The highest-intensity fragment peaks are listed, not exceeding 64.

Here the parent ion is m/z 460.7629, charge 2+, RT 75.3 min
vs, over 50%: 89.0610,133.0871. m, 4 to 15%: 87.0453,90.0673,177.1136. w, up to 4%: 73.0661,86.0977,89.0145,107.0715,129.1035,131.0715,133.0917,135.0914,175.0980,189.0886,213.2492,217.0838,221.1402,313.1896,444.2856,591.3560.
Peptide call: SEIFPSKL [90%]
Modifications: none; Monoisotopic mass: 919.5015 Da; From protein: 2-(3-amino-3-carboxypropyl)histidine synthase subunit 1 (DPH1, Q9BZG8)
Peak labels: 444.2856: y4, 591.3560: y5, 217.0838: b2, 189.0886: a2, 86.0977: imm L/I

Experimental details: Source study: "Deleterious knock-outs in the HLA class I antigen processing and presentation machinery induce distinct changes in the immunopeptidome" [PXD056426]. In terms of species, the sample is from Homo sapiens. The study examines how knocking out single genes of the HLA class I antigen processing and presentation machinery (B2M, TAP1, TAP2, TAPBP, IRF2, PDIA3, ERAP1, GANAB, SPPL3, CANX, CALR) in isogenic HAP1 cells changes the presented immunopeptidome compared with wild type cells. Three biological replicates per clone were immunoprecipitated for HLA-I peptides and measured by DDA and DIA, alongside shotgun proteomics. Conditions of this sample: strain: HAP1; material: cultured cells; extract: HLA class I immunopeptides (W6/32 immunoprecipitation). Take into account that no protease digestion was applied to these peptides. The measurements used Q Exactive HF as the mass spectrometer and HCD for fragmentation.